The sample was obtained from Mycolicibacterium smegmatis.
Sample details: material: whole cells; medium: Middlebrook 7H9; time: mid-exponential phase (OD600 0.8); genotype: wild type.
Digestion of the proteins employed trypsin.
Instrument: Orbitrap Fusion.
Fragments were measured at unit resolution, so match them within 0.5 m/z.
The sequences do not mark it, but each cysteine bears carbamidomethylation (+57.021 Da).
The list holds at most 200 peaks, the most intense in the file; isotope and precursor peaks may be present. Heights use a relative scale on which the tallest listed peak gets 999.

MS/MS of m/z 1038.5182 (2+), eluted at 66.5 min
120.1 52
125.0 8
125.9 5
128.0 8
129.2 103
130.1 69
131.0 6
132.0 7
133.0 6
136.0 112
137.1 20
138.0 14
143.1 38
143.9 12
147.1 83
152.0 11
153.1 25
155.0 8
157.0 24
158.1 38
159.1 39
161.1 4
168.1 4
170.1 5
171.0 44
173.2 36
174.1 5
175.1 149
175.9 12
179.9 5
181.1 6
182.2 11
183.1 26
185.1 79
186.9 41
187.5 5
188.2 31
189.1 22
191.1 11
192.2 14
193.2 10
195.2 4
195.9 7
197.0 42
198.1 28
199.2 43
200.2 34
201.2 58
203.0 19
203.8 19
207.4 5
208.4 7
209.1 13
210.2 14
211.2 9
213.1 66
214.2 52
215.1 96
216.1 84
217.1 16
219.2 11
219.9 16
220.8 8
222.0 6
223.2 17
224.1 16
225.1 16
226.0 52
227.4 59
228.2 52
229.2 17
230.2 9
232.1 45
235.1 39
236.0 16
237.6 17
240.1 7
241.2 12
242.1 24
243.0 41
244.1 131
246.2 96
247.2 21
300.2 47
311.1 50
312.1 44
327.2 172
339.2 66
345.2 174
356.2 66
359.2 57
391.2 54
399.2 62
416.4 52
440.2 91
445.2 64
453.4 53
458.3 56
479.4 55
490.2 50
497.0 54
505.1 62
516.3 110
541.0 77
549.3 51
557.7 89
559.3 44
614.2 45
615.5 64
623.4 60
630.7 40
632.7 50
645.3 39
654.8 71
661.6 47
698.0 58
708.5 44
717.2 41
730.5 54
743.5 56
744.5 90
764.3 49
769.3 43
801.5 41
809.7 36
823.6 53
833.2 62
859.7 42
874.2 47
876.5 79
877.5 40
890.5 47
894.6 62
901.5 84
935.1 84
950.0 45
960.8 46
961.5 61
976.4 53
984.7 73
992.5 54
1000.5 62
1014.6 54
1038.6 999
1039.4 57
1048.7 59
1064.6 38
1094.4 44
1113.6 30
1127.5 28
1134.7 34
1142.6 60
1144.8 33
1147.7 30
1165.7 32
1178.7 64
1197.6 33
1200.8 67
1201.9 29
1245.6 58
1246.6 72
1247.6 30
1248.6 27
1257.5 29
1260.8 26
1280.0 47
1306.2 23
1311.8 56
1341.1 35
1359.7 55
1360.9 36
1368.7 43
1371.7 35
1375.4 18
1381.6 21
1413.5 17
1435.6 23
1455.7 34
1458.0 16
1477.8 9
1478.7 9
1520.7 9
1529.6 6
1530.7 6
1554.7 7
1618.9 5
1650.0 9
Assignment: GWTLVSGGGNVSAM[+15.9949]GAVAQAAR
Match probability: 99%
Alternative assignments: none
Modifications: oxidation on M14
Calculated mass: 2075.0218 Da
Backbone bonds with an ion: 12 of 21
Precursor neutral mass: 2075.022 Da
Ions assigned: 158.1 y1-NH3 | 159.1 immonium W | 175.1 y1 | 228.2 y2-H2O | 244.1 b2 | 246.2 y2 | 300.2 y3-NH3 | 327.2 b3-H2O | 345.2 b3 | 440.2 b4-H2O | 445.2 y4 | 458.3 b4 | 516.3 y5 | 730.5 a8 | 743.5 y8 | 890.5 y9 | 901.5 a10 | 961.5 y10 | 1048.7 y11 | 1147.7 y12 | 1618.9 y18